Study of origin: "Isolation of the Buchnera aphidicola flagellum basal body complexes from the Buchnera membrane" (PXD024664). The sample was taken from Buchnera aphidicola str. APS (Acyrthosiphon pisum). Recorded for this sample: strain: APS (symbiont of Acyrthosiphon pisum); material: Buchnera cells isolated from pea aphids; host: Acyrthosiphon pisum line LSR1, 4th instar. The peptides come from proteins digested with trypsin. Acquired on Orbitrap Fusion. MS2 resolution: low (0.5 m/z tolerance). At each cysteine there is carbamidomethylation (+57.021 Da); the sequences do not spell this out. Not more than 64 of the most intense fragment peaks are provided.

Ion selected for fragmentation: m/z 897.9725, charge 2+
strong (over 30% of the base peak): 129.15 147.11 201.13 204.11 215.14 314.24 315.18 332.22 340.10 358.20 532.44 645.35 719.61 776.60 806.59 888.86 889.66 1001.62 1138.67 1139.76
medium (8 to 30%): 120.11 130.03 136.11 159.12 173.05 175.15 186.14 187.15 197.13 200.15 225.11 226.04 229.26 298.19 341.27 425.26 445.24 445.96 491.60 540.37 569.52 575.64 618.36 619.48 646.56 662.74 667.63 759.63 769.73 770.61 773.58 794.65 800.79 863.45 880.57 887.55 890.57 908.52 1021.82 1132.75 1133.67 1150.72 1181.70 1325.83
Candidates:
  ELDISVHNNQLSIQGK (almost certain, 99%)
Molecular formula: C76H127N23O27; Monoisotopic mass: 1793.9272 Da; Precursor error: +1.8 ppm; Explained intensity: 51%; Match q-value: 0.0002; Neutral mass: 1793.930 Da
Ions assigned: 129.15: y1-H2O | 147.11: y1 | 186.14: y2-H2O | 187.15: y2-NH3 | 204.11: y2 | 215.14: a2 | 225.11: b2-H2O | 314.24: y3-H2O | 315.18: y3-NH3 | 332.22: y3 | 340.10: b3-H2O | 358.20: b3 | 445.24: y4 | 532.44: y5 | 540.37: b5-H2O | 619.48: y11^2 | 645.35: y6 | 719.61: y13^2 | 773.58: y7 | 887.55: y8 | 888.86: p-H2O^2 | 908.52: b8 | 1001.62: y9 | 1138.67: y10 | 1139.76: y10 M+1 | 1150.72: b10